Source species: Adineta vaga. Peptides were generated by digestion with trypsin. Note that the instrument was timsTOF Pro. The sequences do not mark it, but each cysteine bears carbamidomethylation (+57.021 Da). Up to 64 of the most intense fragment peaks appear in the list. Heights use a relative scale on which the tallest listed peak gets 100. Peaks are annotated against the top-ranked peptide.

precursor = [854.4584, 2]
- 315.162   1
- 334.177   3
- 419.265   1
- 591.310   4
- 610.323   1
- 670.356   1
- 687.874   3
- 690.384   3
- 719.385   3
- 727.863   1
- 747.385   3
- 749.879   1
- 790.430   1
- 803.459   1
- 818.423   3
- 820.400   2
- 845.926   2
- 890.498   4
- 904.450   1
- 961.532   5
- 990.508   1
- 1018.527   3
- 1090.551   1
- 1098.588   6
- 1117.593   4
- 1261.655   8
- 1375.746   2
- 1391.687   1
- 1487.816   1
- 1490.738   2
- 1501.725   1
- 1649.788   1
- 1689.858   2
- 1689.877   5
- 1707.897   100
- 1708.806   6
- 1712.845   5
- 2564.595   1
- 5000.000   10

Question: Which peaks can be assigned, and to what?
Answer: 334.177 [b3]; 591.310 [y6]; 610.323 [b5]; 687.874 [y13(2+)]; 690.384 [y7]; 719.385 [a6]; 747.385 [b6]; 790.430 [a7]; 803.459 [y8]; 818.423 [b7]; 890.498 [y9]; 961.532 [y10]; 1018.527 [b9]; 1098.588 [y11]; 1117.593 [b10]; 1261.655 [y12]; 1487.816 [y14]; 1490.738 [b14]; 1707.897 [precursor]

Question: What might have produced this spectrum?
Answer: YGLIYHASLVGQTSAK
Est. probability: 99%
Could also be: none found

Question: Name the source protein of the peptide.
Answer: Nucleolar protein 58 (EDS130_LOCUS23563, A0A814TZ03, Adineta ricciae), residues 334 to 349; it is shared, with other genes numbering 5.